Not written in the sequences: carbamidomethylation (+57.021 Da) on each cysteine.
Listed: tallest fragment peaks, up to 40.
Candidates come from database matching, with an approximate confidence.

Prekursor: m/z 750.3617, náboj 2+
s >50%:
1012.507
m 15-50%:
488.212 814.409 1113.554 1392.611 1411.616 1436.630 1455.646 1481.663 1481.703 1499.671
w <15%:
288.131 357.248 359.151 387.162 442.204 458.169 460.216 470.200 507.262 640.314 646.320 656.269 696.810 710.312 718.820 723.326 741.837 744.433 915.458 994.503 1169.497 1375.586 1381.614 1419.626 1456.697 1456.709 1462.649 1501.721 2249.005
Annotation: y3 +PIK 357.248 | y5 +CE 646.320 | y7 +PA 814.409 | y8 +T 915.458 | y9 +P 1012.507 | y10 +T 1113.554 | b3 +AEW 387.162 | b4 +T 488.212 | y9-H2O 994.503 | b4-H2O 470.200 | a4 460.216 | internal PACE 458.169 | internal PTPACE 656.269
First choice: AEWTPTPACEPIK
Match confidence: confident
Precursor error: -2.5 ppm
Share of listed intensity explained: 41%
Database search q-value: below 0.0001
Residues the ladder does not order: A1-W3, P7-A8, C9-E10, P11-K13

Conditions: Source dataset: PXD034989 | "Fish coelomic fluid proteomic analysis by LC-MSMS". The peptides come from proteins digested with trypsin. The peptides were measured on timsTOF Pro.